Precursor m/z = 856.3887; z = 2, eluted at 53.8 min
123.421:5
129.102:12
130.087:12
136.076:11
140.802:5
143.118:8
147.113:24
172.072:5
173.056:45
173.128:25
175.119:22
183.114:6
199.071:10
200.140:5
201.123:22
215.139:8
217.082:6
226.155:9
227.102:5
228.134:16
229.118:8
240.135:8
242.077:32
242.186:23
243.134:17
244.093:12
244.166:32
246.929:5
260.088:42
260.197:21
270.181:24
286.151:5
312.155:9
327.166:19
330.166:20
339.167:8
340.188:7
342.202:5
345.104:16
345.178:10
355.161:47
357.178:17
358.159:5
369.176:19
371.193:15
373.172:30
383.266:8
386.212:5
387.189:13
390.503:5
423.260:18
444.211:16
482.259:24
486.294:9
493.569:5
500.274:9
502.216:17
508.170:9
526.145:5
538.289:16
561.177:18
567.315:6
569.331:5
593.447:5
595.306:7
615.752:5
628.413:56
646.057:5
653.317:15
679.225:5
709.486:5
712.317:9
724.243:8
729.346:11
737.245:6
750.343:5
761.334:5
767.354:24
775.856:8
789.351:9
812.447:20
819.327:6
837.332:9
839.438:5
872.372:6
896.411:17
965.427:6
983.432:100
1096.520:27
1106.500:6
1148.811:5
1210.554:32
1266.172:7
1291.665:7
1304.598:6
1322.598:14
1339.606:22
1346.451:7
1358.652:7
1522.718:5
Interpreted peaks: y1+ +K (147.113), y2+ +L (260.197), y3+ +Y (423.260), y4+ +D (538.289), y5+ +D (653.317), y6+ +N (767.354), y7+ +E (896.411), y8+ +S (983.432), y9+ +I (1096.520), y10+ +N (1210.554), y11+ +E (1339.606), b1+ +(+43.01)-E (173.056), b2+ +S (260.088), b3+ +L (373.172), b4+ +E (502.216), b6+ +NI (729.346), y1-H2O+ (129.102), y1-NH3+ (130.087), y2-H2O+ (242.186), y6-NH3+ (750.343), y8-H2O+ (965.427), y11-NH3+ (1322.598), y13-NH3+ (1522.718), b2-H2O+ (242.077), b3-H2O+ (355.161), b6-NH3+ (712.317), a3+ (345.178), int. SL-CO (173.128), int. SL-H2O (183.114), int. SE-H2O (199.071), int. NI-CO (200.140), int. SL (201.123), int. LE-CO (215.139), int. SE (217.082), int. NI (228.134), int. LE (243.134), int. EN (244.093), int. SLE-H2O (312.155), int. SLE (330.166), int. LEN-H2O (339.167), int. NDD (345.104), int. LEN (357.178), int. SLEN (444.211), int. NDDY (508.170), immonium Y (136.076)
Peptide call: (+43.01)-ESLENISENDDYLK (99%)
Mods: carbamylation on the N-terminus
Elemental formula: C71H110N18O31
Share of listed intensity explained: 62%
Bonds covered: 13 of 13
Protein: Baculoviral IAP repeat-containing protein 1 (NAIP, Q13075)
Species: Homo sapiens
Measured neutral mass: 1710.763 Da

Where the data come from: Sample origin: Homo sapiens. Sample conditions: clinical group: histologically normal; time: adult; material: monocytes; extract: basic reversed-phase peptide fractionation; method: basic reversed-phase fractionation, LTQ Orbitrap Elite; fraction: 12. Protein cleavage by trypsin. Note that fragmentation was by HCD.